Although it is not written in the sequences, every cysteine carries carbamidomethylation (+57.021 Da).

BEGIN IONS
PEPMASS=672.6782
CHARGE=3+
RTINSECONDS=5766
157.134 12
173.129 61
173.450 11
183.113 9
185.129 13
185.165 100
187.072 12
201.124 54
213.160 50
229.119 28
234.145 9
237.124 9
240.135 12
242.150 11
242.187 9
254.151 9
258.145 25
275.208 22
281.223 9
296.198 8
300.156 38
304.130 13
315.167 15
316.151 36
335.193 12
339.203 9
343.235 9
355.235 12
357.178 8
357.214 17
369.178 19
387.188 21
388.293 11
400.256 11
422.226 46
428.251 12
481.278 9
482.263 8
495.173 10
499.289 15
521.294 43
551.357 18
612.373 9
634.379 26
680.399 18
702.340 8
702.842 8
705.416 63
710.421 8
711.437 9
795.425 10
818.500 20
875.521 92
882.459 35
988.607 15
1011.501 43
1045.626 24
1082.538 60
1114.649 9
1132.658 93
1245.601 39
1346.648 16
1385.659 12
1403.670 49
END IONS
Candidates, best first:
1. LSLDALGTYAESDEYLKK (confident)
Modified residues: none
Calculated mass: 2015.0099 Da
Precursor mass error: +1.4 ppm
Order taken from the database: L1-S2, L3-L6
Matched peaks:
173.129: a2
183.113: b2-H2O
201.124: b2
242.150: internal-ALG
275.208: y2
296.198: b3-H2O
300.156: internal-LDA
316.151: internal-SLD
357.178: internal-DALG
387.188: internal-SLDA
388.293: y3
482.263: b5-H2O
495.173: internal-SDEY
551.357: y4
680.399: y5
702.340: y12++
702.842: y12++ M+1
795.425: y6
882.459: y7
1011.501: y8
1082.538: y9
1245.601: y10
1346.648: y11
1385.659: y12-H2O
1403.670: y12
Apparently also in the isolation window: VLSGLGIAIVSTSK, 2+, precursor 672.91. Ions: b2 213.160, y2 234.145, y3 335.193, b4 357.214, y4 422.226, y5 521.294, y6 634.379, y7 705.416, b8 711.437, y8 818.500, y9 875.521, y10 988.607, y11 1045.626, y12 1132.658

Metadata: The analysed material came from Fusobacterium nucleatum subsp. nucleatum ATCC 23726. Sample conditions: strain: ATCC 23726; material: cells; genome: NZ_CP028109.1. The digest was prepared with trypsin. These are HCD spectra acquired on Orbitrap Fusion.